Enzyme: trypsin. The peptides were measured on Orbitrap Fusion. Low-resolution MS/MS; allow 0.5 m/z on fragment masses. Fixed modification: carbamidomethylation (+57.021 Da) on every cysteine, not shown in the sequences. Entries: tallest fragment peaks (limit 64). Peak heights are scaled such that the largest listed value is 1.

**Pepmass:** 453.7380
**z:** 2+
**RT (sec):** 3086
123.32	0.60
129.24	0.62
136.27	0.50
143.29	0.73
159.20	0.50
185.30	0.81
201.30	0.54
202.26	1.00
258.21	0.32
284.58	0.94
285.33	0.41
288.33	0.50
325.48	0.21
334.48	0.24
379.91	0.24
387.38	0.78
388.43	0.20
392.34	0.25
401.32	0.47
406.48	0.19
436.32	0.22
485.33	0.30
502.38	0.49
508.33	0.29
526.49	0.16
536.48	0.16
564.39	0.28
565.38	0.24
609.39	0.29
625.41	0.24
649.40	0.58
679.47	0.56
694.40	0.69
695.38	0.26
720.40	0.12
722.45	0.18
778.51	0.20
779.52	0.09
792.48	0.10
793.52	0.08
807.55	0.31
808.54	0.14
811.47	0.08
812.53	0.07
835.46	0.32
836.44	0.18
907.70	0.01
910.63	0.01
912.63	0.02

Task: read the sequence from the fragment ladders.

With a charge of 2+, the precursor at m/z 453.7380 amounts to 905.461 Da as a neutral molecule.

The y series is read from the C-terminus and starts from water plus a proton (19.018):
y2 288.33: +269.31 = a gap, perhaps L/I + R
y3 387.38: +99.05 = V
y4 502.38: +115.00 = D
y5 649.40: +147.02 = F
y6 778.51: +129.11 = E
y7 835.46: +56.95 = G
Step from the final y ion to the whole peptide (MH+): 71.01 = A

b ions read from the N-terminal end; the starting point is a proton (1.007):
b 129.24: +128.23 = a gap, perhaps K/Q, or A + G
b 258.21: +128.97 = E

The steps fix AGEFDV<269.31>, where a mass stands for residues that they leave open.

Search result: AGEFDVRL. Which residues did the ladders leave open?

269.31 = RL (calculated 269.185)
Total: 905.461 Da calculated, 905.461 Da from the precursor.

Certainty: 99%
What each peak is: b2 = 129.24 | b3 = 258.21 | y2 = 288.33 | y5^2 = 325.48 | y3 = 387.38 | y3 M+1 = 388.43 | y4 = 502.38 | y5 = 649.40 | y6 = 778.51 | y6 M+1 = 779.52 | y7 = 835.46 | y7 M+1 = 836.44